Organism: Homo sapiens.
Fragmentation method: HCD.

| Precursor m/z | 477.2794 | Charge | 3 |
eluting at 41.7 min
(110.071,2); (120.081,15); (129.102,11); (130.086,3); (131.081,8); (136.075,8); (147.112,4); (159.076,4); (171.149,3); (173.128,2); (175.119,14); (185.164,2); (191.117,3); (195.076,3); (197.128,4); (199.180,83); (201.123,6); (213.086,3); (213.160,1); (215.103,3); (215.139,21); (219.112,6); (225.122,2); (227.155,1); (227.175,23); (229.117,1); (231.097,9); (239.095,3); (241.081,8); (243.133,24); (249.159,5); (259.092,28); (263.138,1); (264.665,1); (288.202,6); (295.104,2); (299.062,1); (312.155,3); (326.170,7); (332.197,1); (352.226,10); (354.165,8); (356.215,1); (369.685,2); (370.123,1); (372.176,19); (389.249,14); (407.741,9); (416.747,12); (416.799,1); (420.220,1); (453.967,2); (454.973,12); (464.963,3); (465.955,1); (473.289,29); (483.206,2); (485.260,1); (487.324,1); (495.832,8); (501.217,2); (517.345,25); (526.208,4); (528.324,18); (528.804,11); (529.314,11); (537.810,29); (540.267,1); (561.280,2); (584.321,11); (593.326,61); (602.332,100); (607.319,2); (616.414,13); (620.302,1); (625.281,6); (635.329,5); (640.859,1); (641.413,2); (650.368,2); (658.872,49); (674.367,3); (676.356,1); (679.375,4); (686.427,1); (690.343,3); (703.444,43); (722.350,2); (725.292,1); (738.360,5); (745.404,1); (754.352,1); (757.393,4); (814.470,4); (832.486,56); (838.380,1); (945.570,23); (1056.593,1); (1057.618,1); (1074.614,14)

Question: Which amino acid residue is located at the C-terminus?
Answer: Leucine or isoleucine (L/I).

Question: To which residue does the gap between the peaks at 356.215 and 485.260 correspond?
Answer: That is a gap of 129.045, so it matches glutamate (E) (residue mass 129.043).

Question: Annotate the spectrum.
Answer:
* 389.249 = y(3)
* 517.345 = y(4)
* 616.414 = y(5)
* 703.444 = y(6)
* 352.226 = y(6)(2+)
* 832.486 = y(7)
* 416.747 = y(7)(2+)
* 945.570 = y(8)
* 473.289 = y(8)(2+)
* 1074.614 = y(9)
* 537.810 = y(9)(2+)
* 602.332 = y(10)(2+)
* 658.872 = y(11)(2+)
* 227.175 = b(2)
* 356.215 = b(3)
* 485.260 = b(4)
* 814.470 = y(7)-18
* 407.741 = y(7)-18(2+)
* 1056.593 = y(9)-18
* 528.804 = y(9)-18(2+)
* 593.326 = y(10)-18(2+)
* 650.368 = y(11)-17(2+)
* 640.859 = b(11)-18(2+)
* 199.180 = a(2)

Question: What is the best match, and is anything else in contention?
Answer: ILEEIESVKEKL
Match probability: 0.90

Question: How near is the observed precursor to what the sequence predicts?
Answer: The calculated m/z equals 477.2765; accordingly, the error equals +6.2 ppm.